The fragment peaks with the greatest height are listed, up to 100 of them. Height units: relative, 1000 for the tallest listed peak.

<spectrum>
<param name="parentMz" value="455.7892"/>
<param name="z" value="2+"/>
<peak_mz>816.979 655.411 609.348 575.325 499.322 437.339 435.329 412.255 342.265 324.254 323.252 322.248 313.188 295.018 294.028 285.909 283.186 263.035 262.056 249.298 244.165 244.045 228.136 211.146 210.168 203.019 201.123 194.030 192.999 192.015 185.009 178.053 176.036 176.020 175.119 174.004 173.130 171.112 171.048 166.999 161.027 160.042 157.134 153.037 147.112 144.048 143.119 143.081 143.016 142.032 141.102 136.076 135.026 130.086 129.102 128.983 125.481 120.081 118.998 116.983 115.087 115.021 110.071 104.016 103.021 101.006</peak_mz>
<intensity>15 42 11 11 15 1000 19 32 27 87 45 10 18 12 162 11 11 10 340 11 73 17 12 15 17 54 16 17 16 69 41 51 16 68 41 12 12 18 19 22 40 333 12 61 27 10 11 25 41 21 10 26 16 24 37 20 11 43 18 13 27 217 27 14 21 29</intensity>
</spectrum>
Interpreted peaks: 244.165 = y2; 655.411 = y7; 129.102 = y1-H2O; 412.255 = b5; 115.087 = a2; 147.112 = y1; 143.081 = b2; 130.086 = y1-NH3; 313.188 = b4; 499.322 = y5
Ranked matches:
  AAIGVAALPK: high, 90%
Molecular formula: C42H75N11O11
Monoisotopic mass: 909.5648 Da
Precursor mass error: -1.0 ppm
Matched intensity: 9%
Backbone bonds with an ion: 6 of 9
Measured neutral mass: 909.564 Da

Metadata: Digest: trypsin. Recorded on Orbitrap Fusion. These are deconvoluted peaks, so an ion of higher charge, the precursor included, can appear at its 1+ m/z.